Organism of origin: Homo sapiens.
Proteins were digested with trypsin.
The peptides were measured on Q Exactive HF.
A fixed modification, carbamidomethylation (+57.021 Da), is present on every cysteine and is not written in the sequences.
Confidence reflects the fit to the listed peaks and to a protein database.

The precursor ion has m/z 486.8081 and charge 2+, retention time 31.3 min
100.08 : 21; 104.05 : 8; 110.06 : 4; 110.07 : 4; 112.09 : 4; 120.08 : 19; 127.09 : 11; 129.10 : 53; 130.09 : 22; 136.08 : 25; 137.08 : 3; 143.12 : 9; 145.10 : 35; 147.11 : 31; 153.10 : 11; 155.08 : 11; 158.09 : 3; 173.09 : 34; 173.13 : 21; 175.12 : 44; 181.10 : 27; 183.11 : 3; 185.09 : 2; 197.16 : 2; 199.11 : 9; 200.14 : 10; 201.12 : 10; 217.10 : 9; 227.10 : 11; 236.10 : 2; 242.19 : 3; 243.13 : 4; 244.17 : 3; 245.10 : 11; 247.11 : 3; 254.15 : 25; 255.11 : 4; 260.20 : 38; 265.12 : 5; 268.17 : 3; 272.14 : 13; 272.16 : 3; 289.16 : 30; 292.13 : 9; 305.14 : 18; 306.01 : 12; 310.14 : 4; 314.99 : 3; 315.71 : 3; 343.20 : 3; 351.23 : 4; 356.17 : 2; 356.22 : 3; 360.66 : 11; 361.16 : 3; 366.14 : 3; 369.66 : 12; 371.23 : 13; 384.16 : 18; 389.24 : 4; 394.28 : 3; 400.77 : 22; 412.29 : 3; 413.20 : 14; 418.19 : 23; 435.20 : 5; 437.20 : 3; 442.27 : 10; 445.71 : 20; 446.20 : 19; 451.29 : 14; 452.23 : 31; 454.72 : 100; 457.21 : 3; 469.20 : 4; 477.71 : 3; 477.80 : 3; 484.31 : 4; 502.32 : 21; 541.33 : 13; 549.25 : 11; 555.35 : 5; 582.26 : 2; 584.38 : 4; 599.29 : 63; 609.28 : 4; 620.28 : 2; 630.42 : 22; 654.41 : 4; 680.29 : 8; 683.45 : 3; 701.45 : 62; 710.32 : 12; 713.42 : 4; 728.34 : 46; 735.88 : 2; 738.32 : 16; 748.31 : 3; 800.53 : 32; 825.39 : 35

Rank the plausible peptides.
ATVAKLELK - 99%

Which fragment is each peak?
701.45 = y6; 129.10 = y1-H2O; 260.20 = y2; 145.10 = a2; 173.09 = b2; 800.53 = y7; 147.11 = y1; 254.15 = b3-H2O; 130.09 = y1-NH3; 400.77 = y7²⁺; 630.42 = y5; 502.32 = y4; 451.29 = y8²⁺; 371.23 = y3-H2O; 155.08 = b2-H2O; 442.27 = internal-AKLE; 713.42 = b7; 389.24 = y3; 484.31 = y4-H2O; 584.38 = b6; 351.23 = y6²⁺; 242.19 = y2-H2O; 683.45 = y6-H2O; 244.17 = a3; 272.16 = b3; 356.22 = internal-LEL; 343.20 = b4; 315.71 = y5²⁺; 477.80 = p-H2O²⁺
Probable second peptide in the scan: M(+15.99)PEFYNR [z=2] - 175.12 = y1; 245.10 = b2; 289.16 = y2; 452.23 = y3; 599.29 = y4; 728.34 = y5; 825.39 = y6